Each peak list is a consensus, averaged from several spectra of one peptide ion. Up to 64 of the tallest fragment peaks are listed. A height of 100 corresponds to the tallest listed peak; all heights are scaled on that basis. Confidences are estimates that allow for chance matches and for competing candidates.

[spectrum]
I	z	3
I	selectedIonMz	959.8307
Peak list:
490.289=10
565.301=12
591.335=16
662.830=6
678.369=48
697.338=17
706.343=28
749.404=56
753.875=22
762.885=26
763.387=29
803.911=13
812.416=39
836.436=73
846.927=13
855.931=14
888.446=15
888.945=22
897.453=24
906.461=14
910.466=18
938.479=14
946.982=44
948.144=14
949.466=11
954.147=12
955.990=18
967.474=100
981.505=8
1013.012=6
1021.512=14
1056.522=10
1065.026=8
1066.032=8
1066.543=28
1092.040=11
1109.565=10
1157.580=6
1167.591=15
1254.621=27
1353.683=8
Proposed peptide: LHLSNPTFAQTNSLVSTVMSASTTTLR
Match probability: 99%
Matched intensity: 90%; Backbone bonds with an ion: 16 of 26
Peak assignments: 490.289 [y4+], 565.301 [b5+], 591.335 [y5+], 662.830 [b12++], 678.369 [y6+], 697.338 [b13-H2O++], 706.343 [b13++], 749.404 [y7+], 753.875 [b14-H2O++], 762.885 [b14++], 763.387 [b14++ M+1], 803.911 [b15-NH3++], 812.416 [b15++], 836.436 [y8+], 846.927 [b16-H2O++], 855.931 [b16++], 897.453 [b17-H2O++], 906.461 [b17++], 910.466 [b8+], 946.982 [b18-H2O++], 949.466 [y9-H2O+], 954.147 [precursor-NH3+++], 955.990 [b18++], 967.474 [y9+], 981.505 [b9+], 1021.512 [b19++], 1056.522 [b20-NH3++], 1065.026 [b20++], 1066.543 [y10+], 1092.040 [b21-NH3++], 1109.565 [b10+], 1167.591 [y11+], 1254.621 [y12+], 1353.683 [y13+]

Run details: The specimen is from Zea mays. Fragmentation method: CID.